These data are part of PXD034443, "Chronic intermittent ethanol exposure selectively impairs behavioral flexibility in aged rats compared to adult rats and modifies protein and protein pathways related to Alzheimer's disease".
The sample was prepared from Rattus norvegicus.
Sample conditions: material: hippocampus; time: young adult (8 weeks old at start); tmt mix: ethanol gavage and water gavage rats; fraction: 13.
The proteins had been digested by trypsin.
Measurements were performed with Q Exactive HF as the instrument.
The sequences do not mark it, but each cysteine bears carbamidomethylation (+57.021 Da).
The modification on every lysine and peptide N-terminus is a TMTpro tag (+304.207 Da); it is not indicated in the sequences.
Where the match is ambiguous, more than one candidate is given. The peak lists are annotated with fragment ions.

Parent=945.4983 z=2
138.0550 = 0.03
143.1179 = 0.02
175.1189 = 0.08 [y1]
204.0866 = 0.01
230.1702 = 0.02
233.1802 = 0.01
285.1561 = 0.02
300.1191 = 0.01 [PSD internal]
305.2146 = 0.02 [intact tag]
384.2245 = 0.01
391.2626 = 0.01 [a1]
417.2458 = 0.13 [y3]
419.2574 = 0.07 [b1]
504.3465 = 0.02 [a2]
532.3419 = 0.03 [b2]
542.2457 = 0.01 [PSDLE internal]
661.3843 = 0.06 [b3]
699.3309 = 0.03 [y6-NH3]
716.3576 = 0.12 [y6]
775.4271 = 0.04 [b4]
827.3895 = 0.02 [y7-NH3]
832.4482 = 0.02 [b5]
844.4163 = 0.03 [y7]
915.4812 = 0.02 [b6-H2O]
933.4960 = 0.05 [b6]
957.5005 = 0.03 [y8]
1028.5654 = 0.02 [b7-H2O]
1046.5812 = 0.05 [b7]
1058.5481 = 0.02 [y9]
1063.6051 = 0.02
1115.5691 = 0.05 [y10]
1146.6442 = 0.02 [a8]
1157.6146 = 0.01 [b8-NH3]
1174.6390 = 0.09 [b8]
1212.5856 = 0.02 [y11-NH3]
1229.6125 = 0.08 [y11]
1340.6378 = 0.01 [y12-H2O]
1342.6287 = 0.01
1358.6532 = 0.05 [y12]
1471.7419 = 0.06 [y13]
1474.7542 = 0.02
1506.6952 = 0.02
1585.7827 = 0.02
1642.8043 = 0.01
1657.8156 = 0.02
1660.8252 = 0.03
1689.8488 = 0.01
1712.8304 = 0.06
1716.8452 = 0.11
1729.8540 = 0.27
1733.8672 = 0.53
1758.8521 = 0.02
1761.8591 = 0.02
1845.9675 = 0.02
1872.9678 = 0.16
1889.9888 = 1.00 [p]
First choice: NLENGTLQPSDLER 0.99
Chemical formula: C73[13C]7H133N21[15N]2O29
Theoretical neutral mass: 1888.9815 Da
Precursor mass error: +0.3 ppm
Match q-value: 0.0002
Protein: Serine/threonine-protein kinase 24 (Stk24, B0LT89)
Protein positions: 336-349
Precursor neutral mass: 1888.982 Da